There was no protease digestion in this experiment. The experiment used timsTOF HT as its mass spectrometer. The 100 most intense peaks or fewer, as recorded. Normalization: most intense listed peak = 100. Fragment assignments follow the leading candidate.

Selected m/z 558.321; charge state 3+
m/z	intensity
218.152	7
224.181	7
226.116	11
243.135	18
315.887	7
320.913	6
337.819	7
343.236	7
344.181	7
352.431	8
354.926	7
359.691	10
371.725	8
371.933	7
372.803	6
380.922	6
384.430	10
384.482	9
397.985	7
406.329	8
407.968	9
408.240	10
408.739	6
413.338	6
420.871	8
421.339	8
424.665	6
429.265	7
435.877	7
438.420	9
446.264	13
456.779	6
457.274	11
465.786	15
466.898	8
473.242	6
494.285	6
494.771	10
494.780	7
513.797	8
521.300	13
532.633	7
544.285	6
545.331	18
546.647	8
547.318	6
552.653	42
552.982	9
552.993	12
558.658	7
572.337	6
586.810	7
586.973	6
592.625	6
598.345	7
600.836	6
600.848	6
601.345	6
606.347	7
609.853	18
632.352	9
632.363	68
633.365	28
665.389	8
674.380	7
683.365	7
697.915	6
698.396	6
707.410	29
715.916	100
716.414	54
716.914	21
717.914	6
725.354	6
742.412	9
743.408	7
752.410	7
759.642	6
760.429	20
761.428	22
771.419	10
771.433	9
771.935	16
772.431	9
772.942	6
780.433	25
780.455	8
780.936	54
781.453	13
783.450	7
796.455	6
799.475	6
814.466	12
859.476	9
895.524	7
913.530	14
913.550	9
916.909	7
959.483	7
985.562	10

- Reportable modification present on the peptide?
  No modification to report.

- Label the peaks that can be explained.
  218.152	y2
243.135	b2
343.236	internal-TLK
344.181	b3
446.264	y4
457.274	b4
494.285	y9++
521.300	b9++
545.331	y5
552.653	prec-NH3+++
632.363	y6
633.365	y6 13C
665.389	y12++
707.410	y13-NH3++
715.916	y13++
716.414	y13++ 13C
716.914	y13++ 13C2
742.412	y7-H2O
760.429	y7
771.433	y14-H2O++
771.935	y14-NH3++
772.431	y14-NH3++ 13C
780.433	y14++
783.450	b14-H2O++
796.455	b7-H2O
814.466	b7
859.476	y8
895.524	b8-H2O
913.530	b8

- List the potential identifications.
  LETLKTQVQSVIDKA
Assignment confidence: high, 99%

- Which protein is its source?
  Apolipoprotein A-I (Apoa1, Q00623), residues 243 to 257.

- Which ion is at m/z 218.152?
  It is y2 at m/z 218.152: the last 2 residues (KA), charge 1+.

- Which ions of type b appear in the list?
  b2, b3, b4, b7, b8 and b9.

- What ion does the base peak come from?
  m/z 715.916 is identified as y13++, representing the last 13 residues (TLKTQVQSVIDKA), charge 2+.